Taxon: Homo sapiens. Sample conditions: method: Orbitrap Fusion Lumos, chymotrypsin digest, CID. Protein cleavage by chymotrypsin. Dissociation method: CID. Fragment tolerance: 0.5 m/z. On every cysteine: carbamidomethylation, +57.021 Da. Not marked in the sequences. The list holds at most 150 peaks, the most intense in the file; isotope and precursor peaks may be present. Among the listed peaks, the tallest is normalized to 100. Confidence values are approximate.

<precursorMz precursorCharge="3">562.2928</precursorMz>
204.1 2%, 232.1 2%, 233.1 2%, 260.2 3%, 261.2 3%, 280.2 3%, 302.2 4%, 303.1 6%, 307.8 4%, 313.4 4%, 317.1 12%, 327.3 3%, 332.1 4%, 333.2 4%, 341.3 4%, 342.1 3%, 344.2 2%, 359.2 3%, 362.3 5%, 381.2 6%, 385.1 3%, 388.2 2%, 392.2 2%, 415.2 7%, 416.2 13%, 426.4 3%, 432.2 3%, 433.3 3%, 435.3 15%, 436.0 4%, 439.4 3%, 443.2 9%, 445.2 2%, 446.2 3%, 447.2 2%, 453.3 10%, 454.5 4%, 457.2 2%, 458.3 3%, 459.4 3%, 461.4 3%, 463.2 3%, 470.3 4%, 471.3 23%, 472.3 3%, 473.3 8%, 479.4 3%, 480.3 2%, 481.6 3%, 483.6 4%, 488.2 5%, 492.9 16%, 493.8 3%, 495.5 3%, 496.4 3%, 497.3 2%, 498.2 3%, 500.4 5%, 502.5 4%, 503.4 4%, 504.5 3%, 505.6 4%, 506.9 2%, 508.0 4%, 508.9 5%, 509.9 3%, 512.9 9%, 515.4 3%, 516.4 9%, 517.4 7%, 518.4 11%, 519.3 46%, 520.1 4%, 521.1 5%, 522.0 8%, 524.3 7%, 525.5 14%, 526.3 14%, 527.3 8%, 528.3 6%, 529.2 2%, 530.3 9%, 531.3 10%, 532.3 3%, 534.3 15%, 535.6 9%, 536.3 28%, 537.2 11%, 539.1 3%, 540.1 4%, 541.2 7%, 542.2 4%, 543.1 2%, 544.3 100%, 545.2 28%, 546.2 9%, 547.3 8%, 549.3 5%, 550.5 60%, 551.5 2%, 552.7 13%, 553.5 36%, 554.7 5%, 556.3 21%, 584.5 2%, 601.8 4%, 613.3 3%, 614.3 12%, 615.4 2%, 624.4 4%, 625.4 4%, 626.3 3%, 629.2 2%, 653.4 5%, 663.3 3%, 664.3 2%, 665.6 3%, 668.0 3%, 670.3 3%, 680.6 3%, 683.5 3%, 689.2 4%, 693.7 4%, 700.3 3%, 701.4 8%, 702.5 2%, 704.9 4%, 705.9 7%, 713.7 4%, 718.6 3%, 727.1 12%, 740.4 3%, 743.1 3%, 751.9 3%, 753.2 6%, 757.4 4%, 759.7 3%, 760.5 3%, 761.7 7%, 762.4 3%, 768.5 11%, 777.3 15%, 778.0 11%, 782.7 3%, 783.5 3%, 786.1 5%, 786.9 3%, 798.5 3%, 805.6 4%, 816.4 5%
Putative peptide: TARPVQDTDSPRQTL
Match confidence: high
Molecular formula: C69H117N23O26
Share of listed intensity explained: 11%
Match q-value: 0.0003
Protein's organism: Homo sapiens
Measured neutral mass: 1683.857 Da
Peptide ends: one end was not made by the enzyme
Peak labels: [(614.3, "y5"), (701.4, "y6"), (525.5, "b5"), (768.5, "b7"), (435.3, "b8^2"), (492.9, "b9^2"), (536.3, "b10^2"), (727.1, "b13^2"), (615.4, "y5 isotope"), (702.5, "y6 isotope")]